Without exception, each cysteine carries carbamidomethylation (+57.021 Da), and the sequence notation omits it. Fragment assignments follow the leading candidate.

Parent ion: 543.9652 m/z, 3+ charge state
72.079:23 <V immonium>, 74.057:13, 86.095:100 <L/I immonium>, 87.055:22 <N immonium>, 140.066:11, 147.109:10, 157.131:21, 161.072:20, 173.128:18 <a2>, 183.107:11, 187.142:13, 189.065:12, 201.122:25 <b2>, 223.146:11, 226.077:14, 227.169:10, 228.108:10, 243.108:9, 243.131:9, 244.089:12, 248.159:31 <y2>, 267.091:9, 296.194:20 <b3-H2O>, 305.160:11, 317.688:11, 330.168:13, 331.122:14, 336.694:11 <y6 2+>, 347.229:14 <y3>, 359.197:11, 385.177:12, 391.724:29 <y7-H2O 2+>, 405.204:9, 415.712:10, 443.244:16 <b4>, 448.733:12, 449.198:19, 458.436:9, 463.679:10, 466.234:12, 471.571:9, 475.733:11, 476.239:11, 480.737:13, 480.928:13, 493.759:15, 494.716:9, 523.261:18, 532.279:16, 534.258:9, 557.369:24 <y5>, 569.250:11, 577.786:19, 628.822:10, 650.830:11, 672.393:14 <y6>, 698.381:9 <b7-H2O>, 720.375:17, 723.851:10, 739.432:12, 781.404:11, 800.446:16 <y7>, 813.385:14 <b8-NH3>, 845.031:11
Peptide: LSIETTANQDPLVTK - very strong
Mods: none; Precursor error: +7.1 ppm; Explained intensity: 40%; Cleavages seen: 7 of 14; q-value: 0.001; Source protein: Superoxide dismutase (L484_010676, W9RZP5); Location: 168-182; Observed mass: 1628.874 Da

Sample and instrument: The biological material was derived from Morus alba. Sample details: material: suspension culture cells; extract: total protein, phenol extraction, tryptic digest. Enzyme used for proteolysis: trypsin. Instrument = 6550 iFunnel Q-TOF LC/MS; fragmentation = CID.